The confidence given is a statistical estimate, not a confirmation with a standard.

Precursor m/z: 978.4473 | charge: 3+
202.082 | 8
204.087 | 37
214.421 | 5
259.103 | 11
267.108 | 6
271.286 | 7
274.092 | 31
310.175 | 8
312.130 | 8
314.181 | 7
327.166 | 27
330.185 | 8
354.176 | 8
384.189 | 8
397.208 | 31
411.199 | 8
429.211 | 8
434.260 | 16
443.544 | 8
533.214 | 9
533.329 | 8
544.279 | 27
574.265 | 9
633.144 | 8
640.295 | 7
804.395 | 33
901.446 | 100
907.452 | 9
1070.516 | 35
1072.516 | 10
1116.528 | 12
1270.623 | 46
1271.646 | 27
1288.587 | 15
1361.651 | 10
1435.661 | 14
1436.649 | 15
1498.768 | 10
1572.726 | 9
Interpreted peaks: int NS 202.082, int GNS 259.103, int EH 267.108, y2 310.175, y5++ 354.176, y3 397.208, b5-H2O 411.199, b5 429.211, y4 544.279, b7-NH3 640.295, b8 804.395, y7 901.446, y9 1116.528, y11 1288.587, y12 1435.661, y13 1572.726
Possible peptides:
1. VAGNSIDFEGLEEHFGDTNPPYFSYK: 90%
Formula: C134H185N31O44 | Monoisotopic mass: 2932.3192 Da | Share of listed intensity explained: 46% | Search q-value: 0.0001 | From protein: tRNA uridine 5-carboxymethylaminomethyl modification enzyme MnmG (mnmG, P56138) | Taxon: Helicobacter pylori | Measured neutral mass: 2932.320 Da | Residues whose order the peaks leave open: V1-S5, I6-F8, E9-E13, G16-D17, T18-N19, Y25-K26

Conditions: Conditions of this sample: organism: Helicobacter pylori. The sample was digested using trypsin.